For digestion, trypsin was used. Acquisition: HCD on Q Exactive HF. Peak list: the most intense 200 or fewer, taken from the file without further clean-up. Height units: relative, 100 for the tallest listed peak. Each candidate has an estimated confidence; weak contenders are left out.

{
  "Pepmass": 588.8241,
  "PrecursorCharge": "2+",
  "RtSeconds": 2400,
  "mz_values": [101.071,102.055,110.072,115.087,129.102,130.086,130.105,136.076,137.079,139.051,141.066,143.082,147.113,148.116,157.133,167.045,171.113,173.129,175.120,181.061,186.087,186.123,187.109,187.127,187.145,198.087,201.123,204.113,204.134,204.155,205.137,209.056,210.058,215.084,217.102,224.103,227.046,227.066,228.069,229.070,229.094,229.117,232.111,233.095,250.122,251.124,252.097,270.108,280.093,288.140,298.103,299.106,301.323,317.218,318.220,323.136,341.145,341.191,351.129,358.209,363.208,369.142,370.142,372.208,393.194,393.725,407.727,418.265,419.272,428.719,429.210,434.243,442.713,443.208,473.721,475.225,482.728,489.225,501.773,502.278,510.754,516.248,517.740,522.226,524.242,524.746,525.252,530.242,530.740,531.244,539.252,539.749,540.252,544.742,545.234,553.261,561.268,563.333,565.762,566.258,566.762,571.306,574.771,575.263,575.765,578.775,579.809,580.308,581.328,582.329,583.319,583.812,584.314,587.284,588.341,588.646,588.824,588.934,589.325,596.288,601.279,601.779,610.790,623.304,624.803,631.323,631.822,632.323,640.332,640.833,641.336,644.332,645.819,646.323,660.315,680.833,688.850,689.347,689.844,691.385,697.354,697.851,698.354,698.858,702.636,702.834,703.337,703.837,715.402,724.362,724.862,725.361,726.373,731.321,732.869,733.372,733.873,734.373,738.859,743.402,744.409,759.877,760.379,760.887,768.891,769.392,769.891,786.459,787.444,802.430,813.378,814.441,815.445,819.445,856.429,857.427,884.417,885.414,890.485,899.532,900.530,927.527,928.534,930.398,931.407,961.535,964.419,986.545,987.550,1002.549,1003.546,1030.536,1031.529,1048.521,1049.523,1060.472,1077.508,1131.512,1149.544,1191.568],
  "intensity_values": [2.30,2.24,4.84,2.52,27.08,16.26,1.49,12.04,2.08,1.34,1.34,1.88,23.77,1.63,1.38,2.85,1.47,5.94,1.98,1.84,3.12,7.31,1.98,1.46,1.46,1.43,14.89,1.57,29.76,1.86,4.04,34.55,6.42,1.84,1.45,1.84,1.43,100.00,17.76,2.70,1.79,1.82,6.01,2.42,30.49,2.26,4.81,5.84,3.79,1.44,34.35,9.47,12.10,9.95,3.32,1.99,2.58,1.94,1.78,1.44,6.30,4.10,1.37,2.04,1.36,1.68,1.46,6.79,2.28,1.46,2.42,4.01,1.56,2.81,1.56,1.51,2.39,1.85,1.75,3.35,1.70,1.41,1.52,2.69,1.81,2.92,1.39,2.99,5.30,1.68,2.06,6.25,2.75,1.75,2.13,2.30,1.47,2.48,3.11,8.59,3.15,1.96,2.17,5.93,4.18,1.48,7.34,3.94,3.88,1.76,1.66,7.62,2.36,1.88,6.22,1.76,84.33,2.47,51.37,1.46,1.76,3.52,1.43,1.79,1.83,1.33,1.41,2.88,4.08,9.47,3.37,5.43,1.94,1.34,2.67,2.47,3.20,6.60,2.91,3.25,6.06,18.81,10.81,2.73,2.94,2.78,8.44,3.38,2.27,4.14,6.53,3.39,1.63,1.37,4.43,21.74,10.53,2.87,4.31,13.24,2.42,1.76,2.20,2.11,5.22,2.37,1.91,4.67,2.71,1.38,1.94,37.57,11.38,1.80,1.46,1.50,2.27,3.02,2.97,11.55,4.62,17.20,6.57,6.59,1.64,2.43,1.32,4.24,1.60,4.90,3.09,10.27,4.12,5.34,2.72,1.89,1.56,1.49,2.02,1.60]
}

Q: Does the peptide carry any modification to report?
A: None to report.

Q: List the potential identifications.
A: SLSREAVAICK
Confidence: secure
Competing matches: nothing close

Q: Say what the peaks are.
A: 147.113 y1, 250.122 y2, 363.208 y3, 434.243 y4, 201.123 b2, 644.332 b6, 743.402 b7, 372.208 b7^2+, 814.441 b8, 407.727 b8^2+, 927.527 b9, 1030.536 b10, 129.102 y1-H2O, 130.086 y1-NH3, 232.111 y2-H2O, 233.095 y2-NH3, 173.129 a2, 899.532 a9, 588.824 prec^2+, 288.140 int AIC, 102.055 immonium E, 130.105 y1-H2O 13C, 148.116 y1 13C, 251.124 y2 13C, 589.325 prec^2+ 13C, 744.409 b7 13C, 815.445 b8 13C, 900.530 a9 13C, 928.534 b9 13C